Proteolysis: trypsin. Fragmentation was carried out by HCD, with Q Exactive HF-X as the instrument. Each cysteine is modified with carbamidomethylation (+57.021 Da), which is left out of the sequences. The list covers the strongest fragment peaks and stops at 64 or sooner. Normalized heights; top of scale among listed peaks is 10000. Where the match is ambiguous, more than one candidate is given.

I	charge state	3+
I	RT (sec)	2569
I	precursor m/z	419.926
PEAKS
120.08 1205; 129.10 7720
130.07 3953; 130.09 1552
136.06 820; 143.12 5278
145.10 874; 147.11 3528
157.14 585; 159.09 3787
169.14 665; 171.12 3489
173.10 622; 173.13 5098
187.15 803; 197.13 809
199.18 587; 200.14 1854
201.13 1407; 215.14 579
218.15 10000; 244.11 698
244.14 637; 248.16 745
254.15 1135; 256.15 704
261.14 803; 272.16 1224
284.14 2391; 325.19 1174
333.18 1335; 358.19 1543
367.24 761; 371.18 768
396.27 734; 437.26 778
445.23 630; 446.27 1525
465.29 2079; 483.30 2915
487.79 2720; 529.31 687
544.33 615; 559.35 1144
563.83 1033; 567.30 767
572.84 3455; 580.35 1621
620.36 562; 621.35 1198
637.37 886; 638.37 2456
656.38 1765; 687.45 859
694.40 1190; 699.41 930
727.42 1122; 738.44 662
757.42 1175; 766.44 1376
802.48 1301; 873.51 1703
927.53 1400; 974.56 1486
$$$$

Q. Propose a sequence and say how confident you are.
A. IGLTADKIIDAK [0.99]

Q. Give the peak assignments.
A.
- 147.11: y1
- 218.15: y2
- 333.18: y3
- 446.27: y4
- 559.35: y5
- 687.45: y6
- 802.48: y7
- 873.51: y8
- 437.26: y8++
- 974.56: y9
- 487.79: y9++
- 544.33: y10++
- 572.84: y11++
- 171.12: b2
- 699.41: b7
- 129.10: y1-H2O
- 130.09: y1-NH3
- 200.14: y2-H2O
- 201.13: y2-NH3
- 563.83: y11-H2O++
- 367.24: b4-H2O
- 143.12: a2
- 145.10: int(TA-CO)
- 173.10: int(TA)
- 187.15: int(LT-CO)
- 197.13: int(LT-H2O)
- 215.14: int(LT)
- 254.15: int(GLT-H2O)
- 272.16: int(GLT)

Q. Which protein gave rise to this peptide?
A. Dihydroorotase (pyrC, A0A7Z8CXR2, Carnobacterium divergens), residues 39 to 50.

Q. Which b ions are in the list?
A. b2 and b7.

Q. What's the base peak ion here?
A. The peak at m/z 218.15 belongs to y2, i.e. the last 2 residues (AK), charge 1+.